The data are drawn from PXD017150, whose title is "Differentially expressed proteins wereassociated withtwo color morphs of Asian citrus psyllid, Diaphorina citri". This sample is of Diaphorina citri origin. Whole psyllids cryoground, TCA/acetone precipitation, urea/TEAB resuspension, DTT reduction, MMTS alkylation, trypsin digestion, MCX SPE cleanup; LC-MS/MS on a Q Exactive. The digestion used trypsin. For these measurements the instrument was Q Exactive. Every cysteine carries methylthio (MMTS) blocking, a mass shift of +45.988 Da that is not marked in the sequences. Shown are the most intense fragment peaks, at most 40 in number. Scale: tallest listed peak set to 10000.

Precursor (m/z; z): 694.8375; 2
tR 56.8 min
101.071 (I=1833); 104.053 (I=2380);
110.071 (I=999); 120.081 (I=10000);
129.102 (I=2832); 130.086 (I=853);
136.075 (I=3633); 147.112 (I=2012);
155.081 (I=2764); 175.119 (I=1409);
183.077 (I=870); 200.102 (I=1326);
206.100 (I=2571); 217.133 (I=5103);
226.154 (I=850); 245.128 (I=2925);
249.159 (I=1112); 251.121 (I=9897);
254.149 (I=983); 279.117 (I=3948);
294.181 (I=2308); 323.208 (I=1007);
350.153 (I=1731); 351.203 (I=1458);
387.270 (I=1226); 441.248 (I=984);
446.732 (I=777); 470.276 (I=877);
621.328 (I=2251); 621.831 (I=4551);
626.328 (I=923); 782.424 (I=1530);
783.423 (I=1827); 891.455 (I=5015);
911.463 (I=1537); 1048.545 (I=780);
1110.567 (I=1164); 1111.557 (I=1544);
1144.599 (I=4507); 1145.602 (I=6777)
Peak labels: 147.112 is y1, 294.181 is y2, 441.248 is y3, 626.328 is y5, 782.424 is y7, 911.463 is y8, 1110.567 is y10, 279.117 is b2, 350.153 is b3, 129.102 is y1-H2O, 130.086 is y1-NH3, 251.121 is a2, 101.071 is imm(Q), 104.053 is imm(M), 120.081 is imm(F)
Sequences that fit:
1. MFAQEGVNAFFK - 99%
PTMs: none | Theoretical neutral mass: 1387.6595 Da | Mass error: +0.7 ppm | Share of listed intensity explained: 43% | From protein: Phosphate carrier protein, mitochondrial (LOC103513298, A0A1S4EGC2) | Protein positions: 185-196 | Taxon: Diaphorina citri